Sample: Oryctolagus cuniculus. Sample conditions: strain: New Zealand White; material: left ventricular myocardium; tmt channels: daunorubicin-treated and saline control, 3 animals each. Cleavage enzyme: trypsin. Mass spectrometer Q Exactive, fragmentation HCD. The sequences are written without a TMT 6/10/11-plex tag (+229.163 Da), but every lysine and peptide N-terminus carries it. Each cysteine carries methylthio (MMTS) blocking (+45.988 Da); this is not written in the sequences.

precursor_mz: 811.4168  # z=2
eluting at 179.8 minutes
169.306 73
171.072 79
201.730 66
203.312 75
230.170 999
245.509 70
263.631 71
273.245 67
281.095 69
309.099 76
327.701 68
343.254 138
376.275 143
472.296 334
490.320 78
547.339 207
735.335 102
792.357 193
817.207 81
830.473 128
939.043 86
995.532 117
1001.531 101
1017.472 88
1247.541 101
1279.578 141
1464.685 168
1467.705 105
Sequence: LECGGGPWGNK (prob. 0.99)
Modifications: only the fixed ones; Monoisotopic mass: 1620.8158 Da; Bonds covered: 8 of 10; Measured neutral mass: 1620.819 Da
Ion assignments:
169.306 73 "n/a"
171.072 79 "n/a"
201.730 66 "n/a"
203.312 75 "n/a"
230.170 999 "cleaved tag"
245.509 70 "n/a"
263.631 71 "n/a"
273.245 67 "n/a"
281.095 69 "n/a"
309.099 76 "n/a"
327.701 68 "n/a"
343.254 138 "b(1)"
376.275 143 "y(1)"
472.296 334 "b(2)"
490.320 78 "y(2)"
547.339 207 "y(3)"
735.335 102 "b(5)"
792.357 193 "b(6)"
817.207 81 "n/a"
830.473 128 "y(5)"
939.043 86 "n/a"
995.532 117 "n/a"
1001.531 101 "y(8)"
1017.472 88 "n/a"
1247.541 101 "n/a"
1279.578 141 "y(10)"
1464.685 168 "n/a"
1467.705 105 "n/a"